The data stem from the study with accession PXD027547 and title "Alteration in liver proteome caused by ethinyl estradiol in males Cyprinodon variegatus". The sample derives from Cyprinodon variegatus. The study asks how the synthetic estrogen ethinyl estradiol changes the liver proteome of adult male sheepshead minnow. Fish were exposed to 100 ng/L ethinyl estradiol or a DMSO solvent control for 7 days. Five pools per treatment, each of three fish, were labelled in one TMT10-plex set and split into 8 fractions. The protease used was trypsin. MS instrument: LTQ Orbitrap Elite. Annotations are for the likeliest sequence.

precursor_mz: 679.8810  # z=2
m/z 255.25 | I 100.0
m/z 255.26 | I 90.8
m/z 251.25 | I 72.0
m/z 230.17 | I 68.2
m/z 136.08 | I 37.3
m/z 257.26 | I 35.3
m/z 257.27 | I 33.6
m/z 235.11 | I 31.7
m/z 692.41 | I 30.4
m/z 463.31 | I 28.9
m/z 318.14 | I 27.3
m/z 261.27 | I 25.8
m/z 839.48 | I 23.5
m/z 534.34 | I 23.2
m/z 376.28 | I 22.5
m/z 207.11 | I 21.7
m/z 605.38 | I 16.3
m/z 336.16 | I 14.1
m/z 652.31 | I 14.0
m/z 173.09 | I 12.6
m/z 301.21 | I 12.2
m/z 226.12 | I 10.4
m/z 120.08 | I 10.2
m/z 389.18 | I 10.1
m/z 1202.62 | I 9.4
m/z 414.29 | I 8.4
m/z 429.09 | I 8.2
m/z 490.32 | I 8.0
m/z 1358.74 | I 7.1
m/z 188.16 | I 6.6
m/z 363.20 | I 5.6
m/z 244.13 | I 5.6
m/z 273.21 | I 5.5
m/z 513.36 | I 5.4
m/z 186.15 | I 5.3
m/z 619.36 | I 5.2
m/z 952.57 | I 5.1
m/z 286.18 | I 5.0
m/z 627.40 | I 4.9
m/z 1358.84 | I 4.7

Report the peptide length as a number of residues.
It contains 11 residues.

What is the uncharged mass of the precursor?
From (m/z − 1.00728) × 2 we get 1357.747 Da.

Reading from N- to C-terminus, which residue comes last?
Lysine, K.

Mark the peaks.
376.28 y1 +K[TMT6plex] | 463.31 y2 +S | 534.34 y3 +A | 605.38 y4 +A | 692.41 y5 +S | 839.48 y6 +F | 952.57 y7 +L | 235.11 b2 +YA | 336.16 b3 +T | 318.14 b3-H2O | 389.18 b4-H2O | 207.11 a2 | 226.12 int ATA-H2O | 244.13 int ATA | 286.18 int TAL | 120.08 Imm-F | 136.08 Imm-Y | 230.17 tag ion

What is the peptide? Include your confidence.
#1 YATALFSAASK[TMT6plex]	0.99